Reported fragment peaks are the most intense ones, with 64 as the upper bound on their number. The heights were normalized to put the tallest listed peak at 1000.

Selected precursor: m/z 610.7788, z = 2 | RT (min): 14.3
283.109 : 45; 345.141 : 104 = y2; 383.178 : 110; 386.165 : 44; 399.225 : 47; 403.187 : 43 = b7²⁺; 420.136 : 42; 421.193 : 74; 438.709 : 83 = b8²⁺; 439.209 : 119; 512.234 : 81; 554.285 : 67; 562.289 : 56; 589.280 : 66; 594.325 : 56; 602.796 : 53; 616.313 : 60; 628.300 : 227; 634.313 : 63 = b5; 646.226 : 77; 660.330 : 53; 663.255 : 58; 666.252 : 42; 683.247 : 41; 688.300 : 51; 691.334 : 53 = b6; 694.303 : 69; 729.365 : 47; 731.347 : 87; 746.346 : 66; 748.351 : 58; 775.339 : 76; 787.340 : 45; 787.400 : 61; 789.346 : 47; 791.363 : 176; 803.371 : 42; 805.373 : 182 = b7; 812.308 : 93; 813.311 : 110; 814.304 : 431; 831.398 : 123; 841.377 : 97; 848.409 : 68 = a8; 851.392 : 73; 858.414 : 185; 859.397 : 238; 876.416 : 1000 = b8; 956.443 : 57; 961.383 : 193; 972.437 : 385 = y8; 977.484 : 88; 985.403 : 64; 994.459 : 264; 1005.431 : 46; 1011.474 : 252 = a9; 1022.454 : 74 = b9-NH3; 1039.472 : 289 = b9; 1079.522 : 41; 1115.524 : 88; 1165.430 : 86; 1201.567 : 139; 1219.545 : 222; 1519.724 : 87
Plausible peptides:
  TFKEQGNAYY	99%
Modifications: none; Mass error: -6.5 ppm; Backbone bonds with an ion: 6 of 9; Source protein: DnaJ homolog subfamily C member 7 (DNAJC7, Q99615); Species: Homo sapiens; Neutral mass: 1219.543 Da; Residues whose order the peaks leave open: T1-F2, K3-Q5

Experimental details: Sample origin: Homo sapiens. Conditions of this sample: material: pleural effusion cells; clinical group: epithelioid malignant pleural mesothelioma; extract: HLA class I peptides (W6/32 immunoprecipitation). A protease was not used on the sample before the peptides were measured. MS instrument: Bruker Daltonics timsTOF series.